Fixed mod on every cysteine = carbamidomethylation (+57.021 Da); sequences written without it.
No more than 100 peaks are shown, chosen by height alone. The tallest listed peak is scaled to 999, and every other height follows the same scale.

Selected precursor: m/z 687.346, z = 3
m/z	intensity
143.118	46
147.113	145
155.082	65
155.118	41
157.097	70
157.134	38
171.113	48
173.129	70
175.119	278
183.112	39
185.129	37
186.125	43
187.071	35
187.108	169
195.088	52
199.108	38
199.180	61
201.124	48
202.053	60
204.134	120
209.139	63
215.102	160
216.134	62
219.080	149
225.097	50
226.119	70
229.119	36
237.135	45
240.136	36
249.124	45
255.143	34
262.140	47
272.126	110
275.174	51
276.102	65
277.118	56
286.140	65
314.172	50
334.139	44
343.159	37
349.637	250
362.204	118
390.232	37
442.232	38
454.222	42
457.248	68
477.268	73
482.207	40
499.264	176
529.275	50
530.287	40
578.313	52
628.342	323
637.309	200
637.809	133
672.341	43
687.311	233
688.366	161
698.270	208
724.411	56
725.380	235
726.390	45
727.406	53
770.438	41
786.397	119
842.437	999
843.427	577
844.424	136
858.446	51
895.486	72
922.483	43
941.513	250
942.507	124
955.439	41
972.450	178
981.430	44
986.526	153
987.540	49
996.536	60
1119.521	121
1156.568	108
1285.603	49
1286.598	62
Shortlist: {"GRDVTVVDVFEGVGMHSAGK": "firm, 99%"}
Molecular formula: C88H142N26O29S; Theoretical neutral mass: 2059.0157 Da; Backbone bonds with an ion: 13 of 19; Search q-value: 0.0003; Observed mass: 2059.016 Da; Residues the ladder does not order: G1-T5, V13-M15
Ions assigned: y1 at 147.113, y2 at 204.134, y3 at 275.174, y4 at 362.204, y5 at 499.264, y8 at 786.397, y9 at 843.427, y10 at 972.450, y11 at 1119.521, b5 at 529.275, b6 at 628.342, b7 at 727.406, b8 at 842.437, b9 at 941.513, y2-18 at 186.125, y2-17 at 187.108, y10-17 at 955.439, int GV at 157.097, int VT-28 at 173.129, int VT-18 at 183.112, int EG at 187.071, int VT at 201.124, int DV at 215.102, int HS at 225.097, int FE-28 at 249.124, int FE at 277.118, int EGV at 286.140, int VVD at 314.172, int FEG at 334.139, y9 13C at 844.424

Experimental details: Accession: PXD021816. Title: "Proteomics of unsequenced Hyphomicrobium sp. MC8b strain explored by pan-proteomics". The sample comes from Hyphomicrobium sp. MC8b. Conditions of this sample: strain: MC8b; material: cells; medium: mineral minimal medium; time: exponential phase; genome: PRJEB40967. Proteins were subjected to digestion with trypsin. The measurements were made on Q Exactive HF.